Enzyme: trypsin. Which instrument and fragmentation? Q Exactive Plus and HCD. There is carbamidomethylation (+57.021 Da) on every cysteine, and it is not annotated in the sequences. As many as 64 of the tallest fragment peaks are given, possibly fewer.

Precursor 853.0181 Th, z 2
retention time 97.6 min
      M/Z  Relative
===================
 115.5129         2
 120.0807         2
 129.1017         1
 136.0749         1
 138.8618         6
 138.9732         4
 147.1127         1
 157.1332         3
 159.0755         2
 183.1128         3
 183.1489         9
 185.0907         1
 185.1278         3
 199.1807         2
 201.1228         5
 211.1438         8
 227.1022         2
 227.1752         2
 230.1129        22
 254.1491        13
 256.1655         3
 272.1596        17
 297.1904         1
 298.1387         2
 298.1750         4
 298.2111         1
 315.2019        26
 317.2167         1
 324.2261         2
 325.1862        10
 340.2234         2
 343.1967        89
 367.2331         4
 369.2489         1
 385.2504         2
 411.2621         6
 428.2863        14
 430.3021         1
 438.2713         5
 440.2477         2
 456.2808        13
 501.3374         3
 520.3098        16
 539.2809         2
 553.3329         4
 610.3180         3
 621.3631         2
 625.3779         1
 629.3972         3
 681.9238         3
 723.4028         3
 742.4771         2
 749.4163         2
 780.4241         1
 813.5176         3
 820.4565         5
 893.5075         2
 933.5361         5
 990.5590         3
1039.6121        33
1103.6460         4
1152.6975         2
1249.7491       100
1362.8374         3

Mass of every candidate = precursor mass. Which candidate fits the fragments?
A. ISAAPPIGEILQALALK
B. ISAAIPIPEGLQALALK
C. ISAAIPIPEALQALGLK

Best fit: C
Looking at matched b and y ions, we get 7 for A, 14 for B and 19 for C.

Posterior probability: 0.99
Peaks accounted for: 1249.7491 y12; 343.1967 b4; 1039.6121 y10; 315.2019 a4; 230.1129 int. SAA; 272.1596 b3; 520.3098 y10²⁺; 428.2863 a5; 254.1491 b3-H2O; 456.2808 b5; 325.1862 b4-H2O; 183.1489 int. IP-CO; 211.1438 int. IP; 201.1228 b2; 438.2713 b5-H2O; 553.3329 b6; 185.1278 int. AI; 256.1655 int. AAI; 183.1128 b2-H2O; 813.5176 y8; 681.9238 y13²⁺; 1362.8374 y13; 629.3972 y6; 501.3374 y5; 157.1332 int. AI-CO; 610.3180 int. PEALQA; 1152.6975 y11; 539.2809 int. PEALQ; 298.1387 int. PEA; 324.2261 int. IPI; 621.3631 int. PIPEAL; 742.4771 y7; 159.0755 int. SA; 227.1022 int. PE; 625.3779 y12²⁺; 147.1127 y1; 317.2167 y3; 430.3021 y4; 129.1017 y1-H2O